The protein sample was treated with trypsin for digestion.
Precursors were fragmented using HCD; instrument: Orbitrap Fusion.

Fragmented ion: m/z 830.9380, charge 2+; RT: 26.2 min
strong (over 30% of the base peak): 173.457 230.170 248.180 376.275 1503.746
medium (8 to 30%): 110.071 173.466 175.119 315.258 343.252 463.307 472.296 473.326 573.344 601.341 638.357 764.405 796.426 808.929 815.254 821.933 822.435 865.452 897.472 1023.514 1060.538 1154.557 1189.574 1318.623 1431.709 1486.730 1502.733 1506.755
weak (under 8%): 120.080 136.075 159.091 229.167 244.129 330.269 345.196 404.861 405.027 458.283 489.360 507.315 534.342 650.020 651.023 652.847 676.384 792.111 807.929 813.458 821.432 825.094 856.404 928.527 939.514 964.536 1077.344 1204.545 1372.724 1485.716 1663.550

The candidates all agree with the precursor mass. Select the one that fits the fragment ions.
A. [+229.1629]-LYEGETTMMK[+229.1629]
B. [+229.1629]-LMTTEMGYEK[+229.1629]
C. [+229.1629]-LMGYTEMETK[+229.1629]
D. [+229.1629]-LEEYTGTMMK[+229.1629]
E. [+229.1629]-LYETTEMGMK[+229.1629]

D; [+229.1629]-LEEYTGTMMK[+229.1629]. The counts of b and y ions that match are 8 for A, 4 for B, 3 for C, 15 for D and 5 for E.

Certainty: almost certain, 99%
Explained peaks:
136.075 → imm(Y)
230.170 → tag ion
315.258 → a1+
343.252 → b1+
376.275 → y1+
472.296 → b2+
507.315 → y2+
573.344 → a3+
601.341 → b3+
638.357 → y3+
764.405 → b4+
796.426 → y5+
821.933 → precursor-H2O++
822.435 → precursor-NH3++
865.452 → b5+
897.472 → y6+
1023.514 → b7+
1060.538 → y7+
1154.557 → b8+
1189.574 → y8+
1318.623 → y9+